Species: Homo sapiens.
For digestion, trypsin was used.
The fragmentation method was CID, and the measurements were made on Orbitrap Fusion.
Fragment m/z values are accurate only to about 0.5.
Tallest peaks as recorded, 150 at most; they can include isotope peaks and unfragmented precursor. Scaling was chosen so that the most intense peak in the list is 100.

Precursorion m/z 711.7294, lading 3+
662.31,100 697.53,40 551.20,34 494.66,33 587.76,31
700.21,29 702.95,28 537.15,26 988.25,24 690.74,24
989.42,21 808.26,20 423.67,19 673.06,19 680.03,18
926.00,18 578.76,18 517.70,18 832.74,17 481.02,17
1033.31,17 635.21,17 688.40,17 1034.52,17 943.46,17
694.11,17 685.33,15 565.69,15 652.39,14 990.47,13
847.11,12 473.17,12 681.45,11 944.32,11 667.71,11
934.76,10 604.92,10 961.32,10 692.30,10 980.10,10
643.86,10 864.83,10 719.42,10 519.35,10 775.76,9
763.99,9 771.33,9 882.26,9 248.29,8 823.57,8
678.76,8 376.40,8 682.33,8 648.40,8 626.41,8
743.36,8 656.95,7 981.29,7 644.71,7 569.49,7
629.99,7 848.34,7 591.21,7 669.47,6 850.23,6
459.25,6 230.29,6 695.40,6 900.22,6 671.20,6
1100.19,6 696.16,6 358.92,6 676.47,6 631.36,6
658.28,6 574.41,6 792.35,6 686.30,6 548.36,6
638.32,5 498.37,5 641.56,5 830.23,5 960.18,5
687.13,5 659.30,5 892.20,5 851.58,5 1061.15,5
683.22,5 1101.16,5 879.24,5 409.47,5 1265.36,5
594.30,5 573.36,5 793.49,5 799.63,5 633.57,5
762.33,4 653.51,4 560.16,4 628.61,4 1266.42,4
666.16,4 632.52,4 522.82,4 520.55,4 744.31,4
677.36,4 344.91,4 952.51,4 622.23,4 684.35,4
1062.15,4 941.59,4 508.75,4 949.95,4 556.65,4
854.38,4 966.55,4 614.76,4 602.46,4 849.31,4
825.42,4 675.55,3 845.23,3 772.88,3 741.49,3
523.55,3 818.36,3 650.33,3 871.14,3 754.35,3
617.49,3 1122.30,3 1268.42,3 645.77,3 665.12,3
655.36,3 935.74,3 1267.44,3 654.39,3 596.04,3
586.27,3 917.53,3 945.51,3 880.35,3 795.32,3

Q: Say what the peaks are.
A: 519.35 = y4; 648.40 = y5; 719.42 = y6; 481.02 = y8^2; 537.15 = b5^2; 643.86 = b7^2; 808.26 = b10^2; 864.83 = b11^2; 980.10 = b13^2; 688.40 = a2; 587.76 = b6^2 or b1; 520.55 = y4 iso1

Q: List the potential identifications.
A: (tmt)-K(tmt)EEVQTLQAELAC(cam)R, 99%

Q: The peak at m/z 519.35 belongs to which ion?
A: At m/z 519.35 the ion is y4, which denotes the last 4 residues (LACR), charge 1+.

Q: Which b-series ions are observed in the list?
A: b5, b7, b10, b11 and b13.